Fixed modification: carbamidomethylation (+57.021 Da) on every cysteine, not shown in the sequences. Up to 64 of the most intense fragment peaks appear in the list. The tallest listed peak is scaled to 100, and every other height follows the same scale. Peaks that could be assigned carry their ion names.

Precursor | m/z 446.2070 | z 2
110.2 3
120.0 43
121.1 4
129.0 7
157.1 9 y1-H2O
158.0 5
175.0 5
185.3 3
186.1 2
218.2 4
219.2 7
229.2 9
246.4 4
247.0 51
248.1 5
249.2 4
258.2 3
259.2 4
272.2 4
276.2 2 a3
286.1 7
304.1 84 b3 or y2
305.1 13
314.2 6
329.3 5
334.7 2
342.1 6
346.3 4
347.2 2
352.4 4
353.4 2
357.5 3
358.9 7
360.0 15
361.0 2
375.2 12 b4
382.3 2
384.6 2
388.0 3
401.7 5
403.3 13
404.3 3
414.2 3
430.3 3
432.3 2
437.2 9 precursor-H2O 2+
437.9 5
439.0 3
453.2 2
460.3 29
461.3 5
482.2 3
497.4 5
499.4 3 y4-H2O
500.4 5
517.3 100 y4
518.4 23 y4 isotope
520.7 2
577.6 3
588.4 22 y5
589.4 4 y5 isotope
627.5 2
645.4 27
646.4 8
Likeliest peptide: GDMARGER
Match probability: 80%

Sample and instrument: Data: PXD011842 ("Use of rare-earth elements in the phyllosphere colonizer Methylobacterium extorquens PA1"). The sample was taken from Methylorubrum extorquens PA1. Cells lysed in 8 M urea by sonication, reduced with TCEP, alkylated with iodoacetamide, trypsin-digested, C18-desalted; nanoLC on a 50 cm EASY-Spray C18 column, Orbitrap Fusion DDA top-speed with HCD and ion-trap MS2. Digestion of the proteins employed trypsin. Spectra were recorded on Orbitrap Fusion using HCD fragmentation. Fragments were measured at unit resolution, so match them within 0.5 m/z.